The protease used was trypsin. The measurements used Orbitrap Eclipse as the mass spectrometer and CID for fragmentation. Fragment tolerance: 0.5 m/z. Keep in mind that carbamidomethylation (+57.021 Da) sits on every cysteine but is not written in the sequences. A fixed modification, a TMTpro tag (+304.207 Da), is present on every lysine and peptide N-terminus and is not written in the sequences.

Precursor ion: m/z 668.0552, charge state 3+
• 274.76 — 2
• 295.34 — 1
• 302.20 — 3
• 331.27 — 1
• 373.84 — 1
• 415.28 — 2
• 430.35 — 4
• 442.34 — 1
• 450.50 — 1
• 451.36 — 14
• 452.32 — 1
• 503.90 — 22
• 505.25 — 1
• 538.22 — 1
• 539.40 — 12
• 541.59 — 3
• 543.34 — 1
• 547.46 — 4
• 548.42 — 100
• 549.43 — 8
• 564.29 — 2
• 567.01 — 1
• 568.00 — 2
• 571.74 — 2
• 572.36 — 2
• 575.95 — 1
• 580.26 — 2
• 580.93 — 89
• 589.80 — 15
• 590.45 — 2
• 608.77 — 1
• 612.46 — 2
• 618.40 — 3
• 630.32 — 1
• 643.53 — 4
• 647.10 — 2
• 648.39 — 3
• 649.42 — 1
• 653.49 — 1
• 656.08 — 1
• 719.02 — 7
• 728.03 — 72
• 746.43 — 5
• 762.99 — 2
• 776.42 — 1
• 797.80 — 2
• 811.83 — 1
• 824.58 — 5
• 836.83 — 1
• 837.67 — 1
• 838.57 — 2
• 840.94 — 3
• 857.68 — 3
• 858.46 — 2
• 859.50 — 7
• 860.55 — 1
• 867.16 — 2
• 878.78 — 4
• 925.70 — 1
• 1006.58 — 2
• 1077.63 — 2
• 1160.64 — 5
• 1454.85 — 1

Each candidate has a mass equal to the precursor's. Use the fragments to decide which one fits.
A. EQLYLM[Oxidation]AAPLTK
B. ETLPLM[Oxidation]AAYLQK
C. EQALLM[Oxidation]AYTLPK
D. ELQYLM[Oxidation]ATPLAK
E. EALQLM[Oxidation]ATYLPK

Candidate E, EALQLM[Oxidation]ATYLPK. Matching the b and y ions to the spectrum gives 4 for A, 4 for B, 12 for C, 5 for D and 14 for E.

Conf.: 99%
Peak labels: y2 2+ 274.76; b5 2+ 430.35; y1 451.36; y1 isotope 452.32; b6 2+ 503.90; b7 2+ 539.40; y2 548.42; y2 isotope 549.43; y7 2+ 572.36; b8-H2O 2+ 580.93; b8 2+ 589.80; a3 590.45; b3 618.40; y3-H2O 643.53; b10-H2O 2+ 719.02; b10 2+ 728.03; b4 746.43; y4 824.58; b5 859.50; b5 isotope 860.55; b6 1006.58; b7 1077.63; b8-H2O 1160.64; b10 1454.85